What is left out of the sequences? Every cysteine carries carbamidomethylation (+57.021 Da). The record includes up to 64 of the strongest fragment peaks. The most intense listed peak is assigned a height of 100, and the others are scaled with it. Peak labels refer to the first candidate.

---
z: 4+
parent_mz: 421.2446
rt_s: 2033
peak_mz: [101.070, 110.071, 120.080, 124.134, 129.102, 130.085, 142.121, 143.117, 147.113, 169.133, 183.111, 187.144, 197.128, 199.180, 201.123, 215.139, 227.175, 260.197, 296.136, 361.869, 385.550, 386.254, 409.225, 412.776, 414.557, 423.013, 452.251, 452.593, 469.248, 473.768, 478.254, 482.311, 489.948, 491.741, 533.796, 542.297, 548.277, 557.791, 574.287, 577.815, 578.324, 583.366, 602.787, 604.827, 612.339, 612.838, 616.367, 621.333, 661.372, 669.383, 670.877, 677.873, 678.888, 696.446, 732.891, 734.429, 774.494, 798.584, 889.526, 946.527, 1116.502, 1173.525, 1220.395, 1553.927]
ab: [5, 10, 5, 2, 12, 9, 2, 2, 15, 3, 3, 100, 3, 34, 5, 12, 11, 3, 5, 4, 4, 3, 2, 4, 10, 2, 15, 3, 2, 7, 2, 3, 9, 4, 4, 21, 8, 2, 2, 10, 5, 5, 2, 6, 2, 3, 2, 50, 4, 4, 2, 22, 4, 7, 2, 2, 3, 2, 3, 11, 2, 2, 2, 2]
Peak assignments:
  147.113 y1
  260.197 y2
  187.144 y3++
  774.494 y7
  946.527 y9
  473.768 y9++
  542.297 y10++
  361.869 y10+++
  577.815 y11++
  385.550 y11+++
  621.333 y12++
  414.557 y12+++
  677.873 y13++
  452.251 y13+++
  489.948 y14+++
  215.139 b2
  129.102 y1-H2O
  130.085 y1-NH3
  197.128 b2-H2O
  183.111 int IS-H2O
  199.180 int IL-CO
  201.123 int IS
  227.175 int IL
  296.136 int SAH
  110.071 immonium H
Shortlist: {"TILISAHGN[Deamidated]SSRALLK": 0.99}
Formula: C73H128N22O23
Monoisotopic mass: 1680.9523 Da
Intensity explained: 76%
Bonds covered: 10 of 15
Taxon: Homo sapiens
Observed mass: 1680.949 Da
Stretches of unproven order: T1-I2, G8-N9, S10-A13

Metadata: Source species: Homo sapiens. The digesting enzyme was trypsin. Precursors were fragmented using HCD.